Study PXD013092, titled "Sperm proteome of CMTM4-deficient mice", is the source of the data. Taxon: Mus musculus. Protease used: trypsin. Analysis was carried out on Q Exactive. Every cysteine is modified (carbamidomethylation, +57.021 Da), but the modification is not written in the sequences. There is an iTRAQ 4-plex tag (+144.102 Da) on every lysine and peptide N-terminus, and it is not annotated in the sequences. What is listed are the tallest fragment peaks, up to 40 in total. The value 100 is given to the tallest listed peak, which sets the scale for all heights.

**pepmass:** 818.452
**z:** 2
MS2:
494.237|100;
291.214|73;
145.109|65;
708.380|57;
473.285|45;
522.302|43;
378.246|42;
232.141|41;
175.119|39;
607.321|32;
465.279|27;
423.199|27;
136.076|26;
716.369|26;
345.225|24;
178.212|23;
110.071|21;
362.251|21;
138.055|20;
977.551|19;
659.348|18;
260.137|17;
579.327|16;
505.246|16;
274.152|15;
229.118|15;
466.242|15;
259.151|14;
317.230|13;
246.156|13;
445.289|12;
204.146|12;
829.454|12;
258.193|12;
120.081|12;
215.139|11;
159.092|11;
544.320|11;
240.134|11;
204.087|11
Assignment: SIQADGLVWGSSK [99%]
Mods: only the fixed ones | Explained intensity: 53% | Cleavages seen: 12 of 12
Assignments: {"y1": 291.21, "y2": 378.25, "y3": 465.28, "y4": 522.30, "y5": 708.38, "y8": 977.55, "b1": 232.14, "b2": 345.23, "b3": 473.29, "b4": 544.32, "b5": 659.35, "b6": 716.37, "b7": 829.45, "a1": 204.15, "a2": 317.23, "a3": 445.29, "Imm-W": 159.09, "whole tag": 145.11}